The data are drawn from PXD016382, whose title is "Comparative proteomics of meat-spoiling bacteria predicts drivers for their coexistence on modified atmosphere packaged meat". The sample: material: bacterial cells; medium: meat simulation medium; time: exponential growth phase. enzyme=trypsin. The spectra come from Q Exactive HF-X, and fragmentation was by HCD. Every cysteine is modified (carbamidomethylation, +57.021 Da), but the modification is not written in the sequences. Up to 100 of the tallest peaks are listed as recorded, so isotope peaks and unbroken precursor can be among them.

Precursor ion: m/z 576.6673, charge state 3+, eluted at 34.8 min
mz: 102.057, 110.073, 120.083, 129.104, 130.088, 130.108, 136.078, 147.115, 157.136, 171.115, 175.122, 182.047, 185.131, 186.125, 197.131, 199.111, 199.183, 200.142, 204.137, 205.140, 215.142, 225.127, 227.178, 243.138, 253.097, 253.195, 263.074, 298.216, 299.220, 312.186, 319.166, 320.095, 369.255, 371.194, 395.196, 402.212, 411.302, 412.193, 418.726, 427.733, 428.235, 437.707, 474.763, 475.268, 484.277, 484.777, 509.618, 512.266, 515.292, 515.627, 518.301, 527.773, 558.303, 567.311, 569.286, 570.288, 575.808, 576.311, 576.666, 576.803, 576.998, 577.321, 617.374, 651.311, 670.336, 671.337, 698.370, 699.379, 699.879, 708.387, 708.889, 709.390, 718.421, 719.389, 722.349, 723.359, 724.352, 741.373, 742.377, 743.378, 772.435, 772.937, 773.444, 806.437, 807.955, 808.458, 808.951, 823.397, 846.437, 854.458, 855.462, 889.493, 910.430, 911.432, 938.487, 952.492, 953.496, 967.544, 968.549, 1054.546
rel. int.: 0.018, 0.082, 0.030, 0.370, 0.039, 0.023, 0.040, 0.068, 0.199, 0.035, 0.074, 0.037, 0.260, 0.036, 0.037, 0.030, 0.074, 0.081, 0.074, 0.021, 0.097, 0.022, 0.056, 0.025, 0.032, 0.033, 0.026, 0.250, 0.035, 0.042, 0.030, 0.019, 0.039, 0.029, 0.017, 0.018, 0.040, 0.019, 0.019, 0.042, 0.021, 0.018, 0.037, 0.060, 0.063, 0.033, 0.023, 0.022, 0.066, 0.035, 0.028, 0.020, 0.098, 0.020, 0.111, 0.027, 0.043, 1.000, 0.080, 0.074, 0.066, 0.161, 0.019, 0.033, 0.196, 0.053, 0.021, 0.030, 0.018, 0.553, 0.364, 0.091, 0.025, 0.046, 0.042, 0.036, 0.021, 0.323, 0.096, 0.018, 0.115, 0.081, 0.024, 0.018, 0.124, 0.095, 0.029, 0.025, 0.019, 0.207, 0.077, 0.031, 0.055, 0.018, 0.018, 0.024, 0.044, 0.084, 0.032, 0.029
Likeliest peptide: IAKPSREEVTVETLR (prob. 99%)
Modified residues: none; Matched intensity: 31%; Residues whose order the peaks leave open: P4-V9, E12-L14
Peak labels:
ion	m/z
y1 +R	175.122
y4 +ETL	518.301
y5 +V	617.374
y6 +T	718.421
y12^2	708.387
y13^2 +K	772.435
y13^3	515.292
y14^2 +A	807.955
b2 +IA	185.131
y3-H2O^2	186.125
y12-H2O^2	699.379
b4-NH3^2	197.131
a2	157.136
prec^3	576.666
imm(E)	102.057
y13^3+i	515.627
prec^3+i	576.998
y12-H2O^2+i	699.879
y12^2+i	708.889
y12^2+2i	709.390
y13^2+i	772.937
y13^2+2i	773.444
y14^2+i	808.458
Likely also present: AIIIATGAEHR (2+), giving b3 298.216, b4 411.302, y4 512.266, y5 569.286, y6 670.336, y7 741.373, y8 854.458, y9 967.544